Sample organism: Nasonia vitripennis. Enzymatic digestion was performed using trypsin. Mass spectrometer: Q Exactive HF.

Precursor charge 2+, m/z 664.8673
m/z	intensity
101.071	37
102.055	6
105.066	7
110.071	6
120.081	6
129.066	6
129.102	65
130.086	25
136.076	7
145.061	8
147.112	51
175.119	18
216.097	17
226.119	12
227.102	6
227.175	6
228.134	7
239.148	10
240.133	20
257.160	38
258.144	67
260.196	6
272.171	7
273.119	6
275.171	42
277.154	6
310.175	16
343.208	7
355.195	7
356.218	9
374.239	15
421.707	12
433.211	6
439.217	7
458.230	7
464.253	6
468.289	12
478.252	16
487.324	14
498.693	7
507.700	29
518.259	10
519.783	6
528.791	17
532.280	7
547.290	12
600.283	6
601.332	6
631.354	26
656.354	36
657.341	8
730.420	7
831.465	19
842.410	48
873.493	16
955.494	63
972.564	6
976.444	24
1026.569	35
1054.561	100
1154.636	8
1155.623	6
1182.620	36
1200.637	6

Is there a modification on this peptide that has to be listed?
None.

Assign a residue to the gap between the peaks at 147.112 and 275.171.
Taking the difference yields 128.059, in agreement with glutamine (Q), residue mass 128.059.

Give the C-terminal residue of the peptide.
Lysine, written K.

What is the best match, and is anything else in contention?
{"SQNNRLELVQK": 0.98}

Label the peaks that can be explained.
m/z 1054.561: b9
m/z 258.144: y2-NH3
m/z 129.102: y1-H2O
m/z 955.494: b8
m/z 147.112: y1
m/z 842.410: b7
m/z 275.171: y2
m/z 257.160: y2-H2O
m/z 101.071: imm(Q)
m/z 656.354: precursor-NH3^2
m/z 1182.620: b10
m/z 1026.569: a9
m/z 130.086: y1-NH3
m/z 216.097: b2
m/z 478.252: b8^2
m/z 374.239: y3
m/z 487.324: y4
m/z 421.707: b7^2
m/z 356.218: internal-LEL
m/z 228.134: internal-VQ
m/z 600.283: b5
m/z 102.055: imm(E)

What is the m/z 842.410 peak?
m/z 842.410 is assigned as b7, that is, the first 7 residues (SQNNRLE), charge 1+.